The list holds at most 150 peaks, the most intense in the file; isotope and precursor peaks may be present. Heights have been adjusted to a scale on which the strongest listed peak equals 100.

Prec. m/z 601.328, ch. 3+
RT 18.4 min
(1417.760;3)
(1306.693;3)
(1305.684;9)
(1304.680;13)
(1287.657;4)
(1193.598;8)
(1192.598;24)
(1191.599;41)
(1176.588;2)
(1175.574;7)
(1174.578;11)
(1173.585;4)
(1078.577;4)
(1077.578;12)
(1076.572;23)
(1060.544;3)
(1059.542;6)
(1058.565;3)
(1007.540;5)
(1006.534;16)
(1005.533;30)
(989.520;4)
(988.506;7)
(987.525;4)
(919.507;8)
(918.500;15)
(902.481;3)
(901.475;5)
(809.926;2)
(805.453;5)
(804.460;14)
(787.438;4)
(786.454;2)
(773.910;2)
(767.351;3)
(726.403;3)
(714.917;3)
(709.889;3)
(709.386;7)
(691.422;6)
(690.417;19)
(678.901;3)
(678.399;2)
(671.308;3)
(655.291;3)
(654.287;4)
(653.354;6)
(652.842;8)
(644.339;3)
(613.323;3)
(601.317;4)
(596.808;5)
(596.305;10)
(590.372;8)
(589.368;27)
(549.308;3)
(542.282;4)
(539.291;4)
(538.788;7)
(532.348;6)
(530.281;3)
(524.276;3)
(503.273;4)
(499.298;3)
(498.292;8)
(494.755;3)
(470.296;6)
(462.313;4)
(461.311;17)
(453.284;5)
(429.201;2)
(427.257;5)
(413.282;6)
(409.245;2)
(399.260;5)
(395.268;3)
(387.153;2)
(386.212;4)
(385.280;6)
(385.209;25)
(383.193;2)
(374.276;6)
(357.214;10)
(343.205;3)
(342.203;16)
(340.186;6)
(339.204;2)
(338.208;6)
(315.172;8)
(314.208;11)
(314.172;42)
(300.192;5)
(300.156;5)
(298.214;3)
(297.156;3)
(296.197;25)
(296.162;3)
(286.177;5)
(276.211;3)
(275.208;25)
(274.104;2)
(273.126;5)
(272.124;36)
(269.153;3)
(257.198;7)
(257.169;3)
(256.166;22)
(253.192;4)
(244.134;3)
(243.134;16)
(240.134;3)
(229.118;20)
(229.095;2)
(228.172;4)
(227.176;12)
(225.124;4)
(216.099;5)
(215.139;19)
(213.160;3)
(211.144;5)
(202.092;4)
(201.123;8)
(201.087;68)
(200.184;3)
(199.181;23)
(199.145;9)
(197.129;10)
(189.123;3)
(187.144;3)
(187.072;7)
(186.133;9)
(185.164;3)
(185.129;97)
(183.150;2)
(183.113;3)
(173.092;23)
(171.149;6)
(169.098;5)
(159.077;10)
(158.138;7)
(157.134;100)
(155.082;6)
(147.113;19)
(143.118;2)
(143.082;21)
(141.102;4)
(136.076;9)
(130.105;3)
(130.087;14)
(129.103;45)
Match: LAAELLDASNNTGASVKK
Estimated confidence: 0.99
PTMs: none; Chemical formula: C76H132N22O28; Theoretical neutral mass: 1800.9581 Da; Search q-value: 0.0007; Protein's organism: Nitrospira moscoviensis; Measured neutral mass: 1800.962 Da
Peak annotations:
129.10  y1-H2O
130.09  y1-NH3
130.11  y1-H2O iso1
143.08  int(AA)
147.11  y1
157.13  a2
158.14  a2 iso1
159.08  int(AS)
173.09  int(AE-CO)
185.13  b2
186.13  b2 iso1
187.07  int(DA)
199.18  int(LL-CO)
200.18  int(LL-CO) iso1
201.09  int(AE)
201.12  int(LD-CO)
202.09  int(AE) iso1
215.14  int(EL-CO)
216.10  int(NT)
225.12  int(EL-H2O)
227.18  int(LL)
228.17  a3
229.10  int(NN)
229.12  int(LD)
243.13  int(EL)
256.17  b3
257.17  b3 iso1
257.20  y2-H2O
272.12  int(AAE)
273.13  int(AAE) iso1
274.10  int(DAS)
275.21  y2
276.21  y2 iso1
296.16  int(AEL-H2O)
300.16  int(LDA)
314.17  int(AEL)
315.17  int(AEL) iso1
342.20  int(LLD)
343.21  int(LLD) iso1
357.21  a4
374.28  y3
385.21  b4
386.21  b4 iso1
427.26  int(AELL)
461.31  y4
462.31  y4 iso1
470.30  a5
494.76  y10-NH3++
498.29  b5
499.30  b5 iso1
503.27  y10++
530.28  y11-NH3++
532.35  y5
538.79  y11++
539.29  y11++ iso1
589.37  y6
590.37  y6 iso1
596.31  y12++
596.81  y12++ iso1
644.34  y13-NH3++
652.84  y13++
690.42  y7
691.42  y7 iso1
709.39  y14++
709.89  y14++ iso1
726.40  b7
773.91  y15++
786.45  y8-H2O
787.44  y8-NH3
804.46  y8
901.48  y9-NH3
902.48  y9-NH3 iso1
918.50  y9
919.51  y9 iso1
987.53  y10-H2O
988.51  y10-NH3
1005.53  y10
1006.53  y10 iso1
1007.54  y10 iso2
1058.57  y11-H2O
1059.54  y11-NH3
1060.54  y11-NH3 iso1
1076.57  y11
1077.58  y11 iso1
1078.58  y11 iso2
1173.59  y12-H2O
1174.58  y12-NH3
1175.57  y12-NH3 iso1
1176.59  y12-NH3 iso2
1191.60  y12
1192.60  y12 iso1
1193.60  y12 iso2
1287.66  y13-NH3
1304.68  y13
1305.68  y13 iso1
1306.69  y13 iso2
1417.76  y14

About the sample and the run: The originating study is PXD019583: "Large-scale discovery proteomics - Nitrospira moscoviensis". The specimen is from Nitrospira moscoviensis. The sample: strain: M-1; genome: NZ_CP011801.1; material: cells; medium: NOB mineral salts medium with nitrite; setting: membrane bioreactor, steady state; extract: membrane protein fraction (DDM solubilised). Proteins were digested with trypsin. Source instrument: Q Exactive.